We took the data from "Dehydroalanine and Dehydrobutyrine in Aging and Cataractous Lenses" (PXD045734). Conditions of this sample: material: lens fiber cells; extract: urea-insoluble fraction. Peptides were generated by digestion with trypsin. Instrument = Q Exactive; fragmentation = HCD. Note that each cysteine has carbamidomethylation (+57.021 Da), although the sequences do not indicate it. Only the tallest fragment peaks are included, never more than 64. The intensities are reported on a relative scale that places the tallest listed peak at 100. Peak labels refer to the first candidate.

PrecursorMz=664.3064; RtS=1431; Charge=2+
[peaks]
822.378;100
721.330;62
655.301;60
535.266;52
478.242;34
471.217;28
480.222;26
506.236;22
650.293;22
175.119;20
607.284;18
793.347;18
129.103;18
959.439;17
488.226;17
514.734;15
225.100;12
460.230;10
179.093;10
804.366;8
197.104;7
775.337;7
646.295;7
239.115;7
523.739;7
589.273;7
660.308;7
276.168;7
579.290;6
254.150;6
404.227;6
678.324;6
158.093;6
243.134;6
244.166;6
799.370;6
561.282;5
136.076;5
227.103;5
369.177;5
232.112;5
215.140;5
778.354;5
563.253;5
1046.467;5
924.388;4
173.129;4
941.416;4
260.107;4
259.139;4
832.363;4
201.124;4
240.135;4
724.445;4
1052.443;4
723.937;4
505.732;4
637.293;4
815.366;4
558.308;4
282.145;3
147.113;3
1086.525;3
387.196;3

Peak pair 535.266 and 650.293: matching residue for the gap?
The gap amounts to 115.027; the matching residue is aspartate (D) at residue mass 115.027.

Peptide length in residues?
The peptide has 12 residues.

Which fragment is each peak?
175.119  y1
276.168  y2
404.227  y3
535.266  y4
650.293  y5
721.330  y6
822.378  y7
959.439  y8
480.222  y8^2
1046.467  y9
523.739  y9^2
282.145  b3
369.177  b4
506.236  b5
607.284  b6
678.324  b7
793.347  b8
924.388  b9
1052.443  b10
158.093  y1-NH3
259.139  y2-NH3
387.196  y3-NH3
804.366  y7-H2O
471.217  y8-H2O^2
514.734  y9-H2O^2
488.226  b5-H2O
589.273  b6-H2O
660.308  b7-H2O
775.337  b8-H2O
254.150  a3
478.242  a5
579.290  a6
655.301  prec-H2O^2
173.129  LS-CO internal
197.104  SH-CO internal
201.124  LS internal
225.100  SH internal
232.112  MQ-CO internal
239.115  HT internal
260.107  MQ internal

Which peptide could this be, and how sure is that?
  (-17.03)-QGLSHTADMQTR 99%

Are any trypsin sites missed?
No site was missed.

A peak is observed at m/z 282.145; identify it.
The signal at m/z 282.145 is annotated b3: the first 3 residues (QGL), charge 1+.

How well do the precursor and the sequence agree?
Expected m/z 664.3066; deviation -0.3 ppm.

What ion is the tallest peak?
Ion: y7. m/z: 822.378. Corresponds to the last 7 residues (TADMQTR), charge 1+.